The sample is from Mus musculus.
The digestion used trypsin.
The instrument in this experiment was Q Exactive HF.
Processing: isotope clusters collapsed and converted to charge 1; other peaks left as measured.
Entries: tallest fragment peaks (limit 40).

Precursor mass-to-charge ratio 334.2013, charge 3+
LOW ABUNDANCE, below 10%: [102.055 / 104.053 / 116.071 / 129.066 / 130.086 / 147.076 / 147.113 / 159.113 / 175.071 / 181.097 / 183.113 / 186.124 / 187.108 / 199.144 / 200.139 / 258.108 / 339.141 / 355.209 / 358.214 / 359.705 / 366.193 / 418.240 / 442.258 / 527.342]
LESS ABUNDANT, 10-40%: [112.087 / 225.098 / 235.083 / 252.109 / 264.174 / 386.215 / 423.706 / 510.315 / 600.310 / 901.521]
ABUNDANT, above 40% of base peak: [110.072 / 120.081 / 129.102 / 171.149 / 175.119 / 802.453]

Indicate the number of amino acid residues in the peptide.
9 residues long.

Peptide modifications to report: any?
No modifications to list.

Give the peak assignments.
175.12 is y1 +R; 527.34 is y4 +PVR; 264.17 is y4++; 358.21 is y6++ +ST; 802.45 is y7 +S; 901.52 is y8 +V; 199.14 is b2 +VV; 510.32 is y4-NH3; 442.26 is y8-H2O++; 171.15 is a2; 147.08 is internal-SS-CO; 159.11 is internal-VS-CO; 175.07 is internal-SS; 187.11 is internal-VS; 112.09 is imm R-NH3

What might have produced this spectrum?
VVSSTPVRR
Probability: 0.99

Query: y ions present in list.
y1, y4, y6, y7 and y8.

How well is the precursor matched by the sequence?
The expected m/z is 334.2015, making the error -0.5 ppm.

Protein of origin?
G2 and S phase-expressed protein 1 (Gtse1, Q8R080), residues 483 to 491.